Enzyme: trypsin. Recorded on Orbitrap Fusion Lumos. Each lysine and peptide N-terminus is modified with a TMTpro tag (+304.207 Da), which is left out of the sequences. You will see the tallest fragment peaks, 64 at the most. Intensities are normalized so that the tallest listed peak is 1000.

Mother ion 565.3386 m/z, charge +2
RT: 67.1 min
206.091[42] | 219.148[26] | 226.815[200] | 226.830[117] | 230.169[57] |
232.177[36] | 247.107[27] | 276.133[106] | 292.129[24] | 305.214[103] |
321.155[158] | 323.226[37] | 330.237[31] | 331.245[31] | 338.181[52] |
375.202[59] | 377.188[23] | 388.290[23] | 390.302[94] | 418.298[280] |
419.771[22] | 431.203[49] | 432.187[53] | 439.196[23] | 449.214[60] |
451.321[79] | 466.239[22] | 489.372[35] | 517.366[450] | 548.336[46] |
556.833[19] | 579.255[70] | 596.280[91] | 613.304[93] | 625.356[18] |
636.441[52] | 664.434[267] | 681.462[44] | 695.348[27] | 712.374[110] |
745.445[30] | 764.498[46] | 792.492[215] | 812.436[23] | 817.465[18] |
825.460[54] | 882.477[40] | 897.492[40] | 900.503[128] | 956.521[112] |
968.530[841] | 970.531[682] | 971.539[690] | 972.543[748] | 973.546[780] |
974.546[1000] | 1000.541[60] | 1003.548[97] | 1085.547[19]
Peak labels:
- 338.18: y2 +YR
- 466.24: y4 +AG
- 613.30: y5 +F
- 712.37: y6 +V
- 418.30: b1 +I
- 517.37: b2 +V
- 664.43: b3 +F
- 792.49: b5 +AG
- 321.16: y2-17
- 449.21: y4-17
- 596.28: y5-17
- 695.35: y6-17
- 390.30: a1
- 489.37: a2
- 636.44: a3
- 764.50: a5
- 276.13: internal FAG
- 292.13: internal AGY
- 375.20: internal VFAG
- 439.20: internal FAGY
- 305.21: whole tag
Peptide: IVFAGYR (high)
Molecular formula: C48[13C]7H85N11[15N]2O12 | Calculated monoisotopic mass: 1128.6616 Da | Mass error: +0.9 ppm | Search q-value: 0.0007 | Observed mass: 1128.663 Da | Order taken from the database: A4-G5, Y6-R7